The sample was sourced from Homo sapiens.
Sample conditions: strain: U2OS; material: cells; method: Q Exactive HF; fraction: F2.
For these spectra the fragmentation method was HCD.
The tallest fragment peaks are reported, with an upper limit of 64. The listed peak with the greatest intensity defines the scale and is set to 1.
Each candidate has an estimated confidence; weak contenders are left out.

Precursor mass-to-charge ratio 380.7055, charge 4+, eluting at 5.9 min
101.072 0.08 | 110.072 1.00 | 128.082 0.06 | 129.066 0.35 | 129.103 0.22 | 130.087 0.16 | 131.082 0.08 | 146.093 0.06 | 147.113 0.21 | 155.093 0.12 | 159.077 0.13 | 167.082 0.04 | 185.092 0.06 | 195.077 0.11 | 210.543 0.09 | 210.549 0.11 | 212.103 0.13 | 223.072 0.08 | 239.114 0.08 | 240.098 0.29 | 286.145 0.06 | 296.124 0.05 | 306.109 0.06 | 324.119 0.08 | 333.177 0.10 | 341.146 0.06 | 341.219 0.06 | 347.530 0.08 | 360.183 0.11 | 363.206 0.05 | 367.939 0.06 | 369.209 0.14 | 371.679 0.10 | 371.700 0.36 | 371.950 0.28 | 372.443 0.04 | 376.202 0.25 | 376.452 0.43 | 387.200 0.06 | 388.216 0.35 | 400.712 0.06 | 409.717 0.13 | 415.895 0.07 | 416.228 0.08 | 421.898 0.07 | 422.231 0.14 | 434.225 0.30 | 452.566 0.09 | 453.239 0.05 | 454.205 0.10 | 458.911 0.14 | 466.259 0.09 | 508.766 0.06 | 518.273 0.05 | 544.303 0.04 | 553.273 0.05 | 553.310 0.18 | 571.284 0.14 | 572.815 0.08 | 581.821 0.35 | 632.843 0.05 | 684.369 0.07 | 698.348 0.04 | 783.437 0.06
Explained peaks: 147.11 is y_1; 333.18 is y_3; 434.23 is y_4; 571.28 is y_5; 286.15 is y_5++; 684.37 is y_6; 129.10 is y_1-H2O; 130.09 is y_1-NH3; 553.27 is y_5-H2O; 409.72 is b_7-H2O++; 466.26 is b_8-H2O++; 376.20 is prec-H2O++++; 376.45 is prec-NH3++++; 101.07 is imm. Q; 110.07 is imm. H
Hits:
* [Acetyl]-TLTGHQRIHTGEK (0.99)
Modified residues: acetylation on the N-terminus | Elemental formula: C64H106N22O21 | Error: +1.7 ppm | Explained intensity: 38% | Precursor neutral mass: 1518.793 Da